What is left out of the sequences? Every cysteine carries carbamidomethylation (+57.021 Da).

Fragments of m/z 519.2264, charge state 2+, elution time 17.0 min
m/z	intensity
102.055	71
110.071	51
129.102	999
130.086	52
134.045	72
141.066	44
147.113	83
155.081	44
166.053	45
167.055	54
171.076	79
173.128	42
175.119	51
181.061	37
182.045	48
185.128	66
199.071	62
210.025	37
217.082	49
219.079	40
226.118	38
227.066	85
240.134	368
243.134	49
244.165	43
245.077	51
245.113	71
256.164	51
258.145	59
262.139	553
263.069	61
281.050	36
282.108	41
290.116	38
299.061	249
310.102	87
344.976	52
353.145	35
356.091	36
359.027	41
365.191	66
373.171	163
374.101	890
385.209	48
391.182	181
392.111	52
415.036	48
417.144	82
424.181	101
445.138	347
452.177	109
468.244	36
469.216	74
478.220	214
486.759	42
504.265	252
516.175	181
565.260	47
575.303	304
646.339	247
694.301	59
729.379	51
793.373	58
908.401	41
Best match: EDM[+15.9949]AALEKD (confidence 99%)
Chemical formula: C41H68N10O19S
Precursor error: -0.0 ppm
Backbone bonds with an ion: 8 of 8
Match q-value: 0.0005
Measured neutral mass: 1036.438 Da
Peptide ends: one end was not made by the enzyme
Stretches of unproven order: none
Ion assignments:
102.055	71	a1
110.071	51	unassigned
129.102	999	unassigned
130.086	52	unassigned
134.045	72	y1
141.066	44	unassigned
147.113	83	unassigned
155.081	44	unassigned
166.053	45	unassigned
167.055	54	unassigned
171.076	79	unassigned
173.128	42	unassigned
175.119	51	unassigned
181.061	37	unassigned
182.045	48	unassigned
185.128	66	int AL
199.071	62	unassigned
210.025	37	unassigned
217.082	49	a2
219.079	40	int M[+15.9949]A
226.118	38	unassigned
227.066	85	b2-18
240.134	368	int EK-18
243.134	49	int LE
244.165	43	unassigned
245.077	51	b2
245.113	71	y2-17
256.164	51	int AAL
258.145	59	int EK
262.139	553	y2
263.069	61	int DM[+15.9949]
281.050	36	unassigned
282.108	41	unassigned
290.116	38	int M[+15.9949]AA
299.061	249	unassigned
310.102	87	unassigned
344.976	52	unassigned
353.145	35	unassigned
356.091	36	unassigned
359.027	41	unassigned
365.191	66	unassigned
373.171	163	y3-18
374.101	890	b3-18
385.209	48	int AALE
391.182	181	y3
392.111	52	b3
415.036	48	unassigned
417.144	82	unassigned
424.181	101	unassigned
445.138	347	b4-18
452.177	109	unassigned
468.244	36	unassigned
469.216	74	unassigned
478.220	214	unassigned
486.759	42	unassigned
504.265	252	y4
516.175	181	b5-18
565.260	47	unassigned
575.303	304	y5
646.339	247	y6
694.301	59	unassigned
729.379	51	y7-64
793.373	58	y7
908.401	41	y8

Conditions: The sample comes from Homo sapiens. Recorded for this sample: material: brain; extract: sarkosyl-insoluble fraction; clinical group: Parkinson's disease; method: label-free LC-MS/MS, Q Exactive Plus. Proteins were proteolysed with trypsin. Tandem mass spectra were obtained by HCD.